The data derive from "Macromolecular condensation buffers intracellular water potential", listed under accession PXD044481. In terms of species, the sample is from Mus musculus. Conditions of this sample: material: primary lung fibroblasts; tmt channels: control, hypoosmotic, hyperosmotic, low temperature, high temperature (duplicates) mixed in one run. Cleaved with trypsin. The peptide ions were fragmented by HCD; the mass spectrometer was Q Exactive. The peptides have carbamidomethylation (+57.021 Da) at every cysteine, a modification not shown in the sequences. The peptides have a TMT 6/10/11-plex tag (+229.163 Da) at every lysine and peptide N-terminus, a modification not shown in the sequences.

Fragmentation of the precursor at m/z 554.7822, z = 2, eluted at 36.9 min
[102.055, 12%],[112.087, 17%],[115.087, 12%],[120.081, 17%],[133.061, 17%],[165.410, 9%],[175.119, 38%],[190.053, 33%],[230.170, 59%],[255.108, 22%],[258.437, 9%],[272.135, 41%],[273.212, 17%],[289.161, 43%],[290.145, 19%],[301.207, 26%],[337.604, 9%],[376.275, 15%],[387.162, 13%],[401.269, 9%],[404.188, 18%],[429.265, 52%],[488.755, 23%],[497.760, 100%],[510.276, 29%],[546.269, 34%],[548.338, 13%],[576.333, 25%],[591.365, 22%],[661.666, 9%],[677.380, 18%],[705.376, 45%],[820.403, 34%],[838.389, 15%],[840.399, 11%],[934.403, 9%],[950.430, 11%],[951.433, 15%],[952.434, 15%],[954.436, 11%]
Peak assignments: 102.055 imm(E), 112.087 imm(R-NH3), 120.081 imm(F), 133.061 y1, 230.170 cleaved tag, 272.135 y2-NH3, 273.212 a1, 289.161 y2, 301.207 b1, 387.162 y3-NH3, 401.269 a2, 404.188 y3, 429.265 b2, 488.755 b6²⁺, 546.269 p-NH3²⁺, 548.338 a3, 576.333 b3, 677.380 a4, 705.376 b4, 820.403 b5
Suggested sequence: AQFEDRN, probability 0.99
Calculated mass: 1107.5512 Da | Error: -1.2 ppm | Intensity explained: 56% | Bonds covered: 6 of 6 | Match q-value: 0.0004 | Taxon: Mus musculus